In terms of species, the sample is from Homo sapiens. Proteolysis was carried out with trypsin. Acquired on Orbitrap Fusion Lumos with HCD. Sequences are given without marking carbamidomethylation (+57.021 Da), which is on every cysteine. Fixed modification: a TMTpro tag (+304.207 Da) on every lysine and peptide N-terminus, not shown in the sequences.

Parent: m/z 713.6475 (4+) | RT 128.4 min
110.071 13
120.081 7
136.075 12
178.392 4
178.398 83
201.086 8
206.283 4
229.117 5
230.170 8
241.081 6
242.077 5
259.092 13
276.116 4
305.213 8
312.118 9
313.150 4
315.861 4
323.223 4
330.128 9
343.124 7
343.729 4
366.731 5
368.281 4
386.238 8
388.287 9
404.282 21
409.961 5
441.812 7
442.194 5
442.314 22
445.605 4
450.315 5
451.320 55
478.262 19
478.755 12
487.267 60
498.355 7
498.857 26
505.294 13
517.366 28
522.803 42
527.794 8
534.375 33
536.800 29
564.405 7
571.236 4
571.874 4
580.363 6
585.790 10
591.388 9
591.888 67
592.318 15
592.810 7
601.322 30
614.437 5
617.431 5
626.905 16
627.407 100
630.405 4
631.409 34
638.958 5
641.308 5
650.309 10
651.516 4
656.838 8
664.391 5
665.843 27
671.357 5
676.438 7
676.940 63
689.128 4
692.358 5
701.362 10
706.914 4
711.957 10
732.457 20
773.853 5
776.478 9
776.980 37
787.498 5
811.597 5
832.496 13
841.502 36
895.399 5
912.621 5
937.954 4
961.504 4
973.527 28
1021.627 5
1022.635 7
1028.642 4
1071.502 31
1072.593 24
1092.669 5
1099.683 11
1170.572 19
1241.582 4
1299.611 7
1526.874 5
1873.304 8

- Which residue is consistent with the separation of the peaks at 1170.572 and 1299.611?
  Taking the difference yields 129.039, in agreement with glutamate (E), residue mass 129.043.

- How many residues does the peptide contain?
  Peptide length = 18 residues.

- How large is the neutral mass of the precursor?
  (m/z − 1.00728) × 4 = 2850.561 Da.

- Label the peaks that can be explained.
  y1 +K: 451.320
y2++ +K: 442.314
y3++ +L: 498.857
y4++ +A: 534.375
y5++ +D: 591.888
y6++ +A: 627.407
y7++ +V: 676.940
y9++ +EA: 776.980
y10++ +E: 841.502
b1 +V: 404.282
b2 +L: 517.366
b3 +N: 631.409
b4 +T: 732.457
b7 +GS[+79.9663]D: 1071.502
b8 +V: 1170.572
b9 +E: 1299.611
y10-H2O++: 832.496
b7-H3PO4: 973.527
b8-H3PO4: 1072.593
internal-EA: 201.086
internal-VE: 229.117
internal-EE-H2O: 241.081
internal-EE: 259.092
internal-EEA-H2O: 312.118
internal-EEA: 330.128
internal-ALK: 617.431
cleaved tag: 305.213

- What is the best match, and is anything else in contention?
  VLNTGS[+79.9663]DVEEAVADALKK
Reliability: 98%
Other contenders: none